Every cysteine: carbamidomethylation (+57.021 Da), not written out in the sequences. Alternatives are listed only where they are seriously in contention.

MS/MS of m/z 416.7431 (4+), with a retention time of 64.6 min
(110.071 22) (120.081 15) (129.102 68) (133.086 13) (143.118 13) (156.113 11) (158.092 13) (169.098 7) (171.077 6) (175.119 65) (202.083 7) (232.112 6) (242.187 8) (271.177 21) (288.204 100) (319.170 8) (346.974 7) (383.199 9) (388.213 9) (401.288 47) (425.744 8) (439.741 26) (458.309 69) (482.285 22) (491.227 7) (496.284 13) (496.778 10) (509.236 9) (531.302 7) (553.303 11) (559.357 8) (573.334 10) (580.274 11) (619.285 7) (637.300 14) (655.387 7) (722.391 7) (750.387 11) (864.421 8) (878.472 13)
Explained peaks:
* 110.07 = immonium H
* 158.09 = y1-NH3
* 175.12 = y1
* 242.19 = b2
* 271.18 = y2-NH3
* 288.20 = y2
* 401.29 = y3
* 439.74 = b8 2+
* 458.31 = y4
* 496.28 = b9 2+
* 509.24 = int. EEIH
* 553.30 = b10 2+
* 559.36 = y5
* 655.39 = y6-H2O
* 878.47 = b8
Plausible peptides:
  LKEEIHAGINTGIIR (confidence 98%)
PTMs: none; Mass error: +1.0 ppm; Cleavages seen: 8 of 14; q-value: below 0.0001; Source protein: Siderophore exporter MmpL5 (mmpL5, P9WJV1); Protein positions: 858-872; Protein's organism: Mycobacterium tuberculosis

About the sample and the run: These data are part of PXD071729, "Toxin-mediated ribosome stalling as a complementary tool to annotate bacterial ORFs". The sample derives from Mycobacterium tuberculosis H37Rv. Protease for the digest: trypsin. Spectrometer: Orbitrap Eclipse.